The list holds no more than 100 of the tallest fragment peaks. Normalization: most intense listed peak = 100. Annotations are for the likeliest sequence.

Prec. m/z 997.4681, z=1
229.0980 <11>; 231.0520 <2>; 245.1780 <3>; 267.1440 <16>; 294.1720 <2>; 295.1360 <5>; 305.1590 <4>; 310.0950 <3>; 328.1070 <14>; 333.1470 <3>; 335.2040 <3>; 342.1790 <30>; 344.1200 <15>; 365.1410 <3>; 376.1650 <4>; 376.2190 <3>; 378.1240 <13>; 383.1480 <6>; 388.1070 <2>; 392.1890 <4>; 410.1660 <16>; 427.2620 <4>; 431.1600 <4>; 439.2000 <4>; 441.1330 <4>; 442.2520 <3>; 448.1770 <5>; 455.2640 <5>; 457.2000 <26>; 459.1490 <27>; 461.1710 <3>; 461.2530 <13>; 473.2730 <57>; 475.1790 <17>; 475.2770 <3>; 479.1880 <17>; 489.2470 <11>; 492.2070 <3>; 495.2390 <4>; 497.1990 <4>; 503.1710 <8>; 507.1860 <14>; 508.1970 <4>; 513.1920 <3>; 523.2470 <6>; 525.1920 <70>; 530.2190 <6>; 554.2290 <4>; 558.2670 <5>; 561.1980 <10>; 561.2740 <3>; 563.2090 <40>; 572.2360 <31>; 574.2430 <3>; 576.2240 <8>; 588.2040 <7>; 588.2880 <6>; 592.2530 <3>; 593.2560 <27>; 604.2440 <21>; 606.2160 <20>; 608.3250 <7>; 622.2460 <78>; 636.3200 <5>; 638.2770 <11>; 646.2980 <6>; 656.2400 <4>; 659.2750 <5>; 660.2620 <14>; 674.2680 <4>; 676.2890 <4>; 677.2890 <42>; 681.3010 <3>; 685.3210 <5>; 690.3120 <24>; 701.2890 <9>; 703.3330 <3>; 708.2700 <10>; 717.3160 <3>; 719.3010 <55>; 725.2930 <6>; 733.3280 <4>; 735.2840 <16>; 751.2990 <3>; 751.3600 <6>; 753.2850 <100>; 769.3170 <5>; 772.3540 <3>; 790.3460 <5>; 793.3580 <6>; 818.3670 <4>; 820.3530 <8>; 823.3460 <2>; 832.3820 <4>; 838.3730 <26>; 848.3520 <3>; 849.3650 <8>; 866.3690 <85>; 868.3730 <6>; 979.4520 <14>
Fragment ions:
- y2, 245.1780
- y3, 376.2190
- y4, 473.2730
- y5, 588.2880
- y6, 703.3330
- b2, 295.1360
- b3, 410.1660
- b4, 525.1920
- b5, 622.2460
- b6, 753.2850
- b7, 866.3690
- y4-18, 455.2640
- y6-18, 685.3210
- y7-18, 832.3820
- b4-18, 507.1860
- b5-18, 604.2440
- b6-18, 735.2840
- b7-18, 848.3520
- a2, 267.1440
- a4, 497.1990
- a6, 725.2930
- a7, 838.3730
- parent-18, 979.4520
- internal PM, 229.0980
- internal DDP, 328.1070
- internal PML, 342.1790
- internal DPM, 344.1200
- internal FDD, 378.1240
- internal DPML, 457.2000
- internal DDPM, 459.1490
- internal FDDP, 475.1790
- b4-18 isotope, 508.1970
Candidate: FFDDPMLL, very strong, 99%
Modifications: none
Calculated mass: 996.4627 Da
Precursor mass error: -1.8 ppm
Intensity explained: 56%
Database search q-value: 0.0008
Taxon: Homo sapiens
Measured neutral mass: 996.461 Da
Residues whose order the peaks leave open: none

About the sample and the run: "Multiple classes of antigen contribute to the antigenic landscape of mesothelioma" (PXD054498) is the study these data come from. Sampled organism(s): Homo sapiens. No protease step here; the peptides were measured undigested. What were the spectra measured on? Bruker Daltonics timsTOF series.